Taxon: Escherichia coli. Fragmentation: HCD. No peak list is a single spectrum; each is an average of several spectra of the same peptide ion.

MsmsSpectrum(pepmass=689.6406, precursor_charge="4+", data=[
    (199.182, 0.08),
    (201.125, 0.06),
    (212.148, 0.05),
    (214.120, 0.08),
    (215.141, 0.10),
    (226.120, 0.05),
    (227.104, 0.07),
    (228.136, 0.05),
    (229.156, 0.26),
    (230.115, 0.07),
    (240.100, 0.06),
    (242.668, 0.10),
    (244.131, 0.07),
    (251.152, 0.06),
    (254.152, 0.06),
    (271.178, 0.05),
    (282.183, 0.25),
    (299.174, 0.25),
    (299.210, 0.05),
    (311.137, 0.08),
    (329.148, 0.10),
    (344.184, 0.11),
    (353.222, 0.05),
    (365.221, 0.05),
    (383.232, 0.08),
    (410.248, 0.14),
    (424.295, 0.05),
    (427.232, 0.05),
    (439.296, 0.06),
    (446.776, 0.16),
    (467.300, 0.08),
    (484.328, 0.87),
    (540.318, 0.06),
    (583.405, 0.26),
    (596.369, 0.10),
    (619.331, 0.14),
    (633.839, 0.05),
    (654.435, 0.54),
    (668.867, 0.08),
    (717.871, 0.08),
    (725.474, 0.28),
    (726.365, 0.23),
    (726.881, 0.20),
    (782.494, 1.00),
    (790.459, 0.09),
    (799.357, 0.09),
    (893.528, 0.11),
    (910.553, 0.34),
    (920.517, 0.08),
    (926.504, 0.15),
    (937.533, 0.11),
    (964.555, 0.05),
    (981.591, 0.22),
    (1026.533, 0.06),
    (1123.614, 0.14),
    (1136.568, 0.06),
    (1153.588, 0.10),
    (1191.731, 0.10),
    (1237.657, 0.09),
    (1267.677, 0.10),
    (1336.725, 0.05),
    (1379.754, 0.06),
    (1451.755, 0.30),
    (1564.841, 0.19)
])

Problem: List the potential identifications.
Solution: NALQLLHFWNVDIPLAQGAAVPLVR [firm]

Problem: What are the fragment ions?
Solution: y8 782.49 | y4 484.33 | y6 654.44 | y9 910.55 | b12 1451.76 | y7 725.47 | b3 299.17 | int(PLA) 282.18 | y10 981.59 | b13 1564.84 | b9 1123.61 | b10^2 619.33 | int(PLAQ) 410.25 | y9-NH3 893.53 | b8 937.53 | y4^2 242.67 | int(NVD) 329.15 | y12^2 596.37 | y12 1191.73 | b7 790.46 | b10 1237.66 | y4-NH3 467.30 | int(NV) 214.12 | b11^2 668.87 | b12-NH3^2 717.87 | int(LH) 251.15 | b5 540.32 | a3 271.18 | b4 427.23 | b11 1336.73

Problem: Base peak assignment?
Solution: m/z 782.494 is y8: the last 8 residues (GAAVPLVR), charge 1+.

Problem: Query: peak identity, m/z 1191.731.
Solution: mz=1191.731; ion=y12; description=the last 12 residues (PLAQGAAVPLVR), charge 1+

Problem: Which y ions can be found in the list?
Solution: y4, y6, y7, y8, y9, y10 and y12.

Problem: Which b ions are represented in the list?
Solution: b3, b4, b5, b7, b8, b9, b10, b11, b12 and b13.